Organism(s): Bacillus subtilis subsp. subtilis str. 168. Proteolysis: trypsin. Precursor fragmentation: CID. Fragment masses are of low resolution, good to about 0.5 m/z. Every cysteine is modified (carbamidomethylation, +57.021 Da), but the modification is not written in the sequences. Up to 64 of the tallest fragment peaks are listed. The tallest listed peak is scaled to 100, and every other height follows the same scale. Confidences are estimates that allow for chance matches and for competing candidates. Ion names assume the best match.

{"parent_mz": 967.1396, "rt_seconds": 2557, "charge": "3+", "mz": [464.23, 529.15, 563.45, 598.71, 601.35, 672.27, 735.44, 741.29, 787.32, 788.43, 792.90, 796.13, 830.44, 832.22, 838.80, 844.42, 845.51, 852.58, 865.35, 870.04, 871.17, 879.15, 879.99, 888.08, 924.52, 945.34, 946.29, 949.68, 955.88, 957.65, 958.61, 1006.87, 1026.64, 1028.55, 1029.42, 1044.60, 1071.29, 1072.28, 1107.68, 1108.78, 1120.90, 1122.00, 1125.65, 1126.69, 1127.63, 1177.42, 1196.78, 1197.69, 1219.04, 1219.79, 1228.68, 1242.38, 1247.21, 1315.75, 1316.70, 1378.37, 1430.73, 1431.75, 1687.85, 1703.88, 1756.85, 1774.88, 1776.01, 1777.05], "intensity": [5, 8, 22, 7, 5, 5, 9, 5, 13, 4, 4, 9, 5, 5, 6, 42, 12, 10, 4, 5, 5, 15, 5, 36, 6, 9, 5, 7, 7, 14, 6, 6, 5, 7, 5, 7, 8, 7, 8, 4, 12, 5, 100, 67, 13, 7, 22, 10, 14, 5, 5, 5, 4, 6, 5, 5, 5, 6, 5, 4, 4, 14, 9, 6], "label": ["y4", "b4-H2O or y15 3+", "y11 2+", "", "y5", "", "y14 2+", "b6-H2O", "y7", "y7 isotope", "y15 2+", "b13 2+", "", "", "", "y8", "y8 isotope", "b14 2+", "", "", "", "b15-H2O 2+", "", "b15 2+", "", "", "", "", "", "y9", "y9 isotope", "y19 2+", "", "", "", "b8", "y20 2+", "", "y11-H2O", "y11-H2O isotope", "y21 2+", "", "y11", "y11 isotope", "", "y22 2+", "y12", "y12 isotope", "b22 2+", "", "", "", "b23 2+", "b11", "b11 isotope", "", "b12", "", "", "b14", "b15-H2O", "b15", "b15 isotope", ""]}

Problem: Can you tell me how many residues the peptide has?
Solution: The peptide is 26 residues long.

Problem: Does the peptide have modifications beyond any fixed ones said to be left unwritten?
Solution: No, nothing to report.

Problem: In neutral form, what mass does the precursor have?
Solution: 2898.397 Da = 3 × (m/z − 1.00728).

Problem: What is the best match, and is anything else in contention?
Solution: {"ECQELVERTGIDCLAPALGSVHGPYK": 0.99}

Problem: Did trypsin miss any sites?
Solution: n = 1; after R8.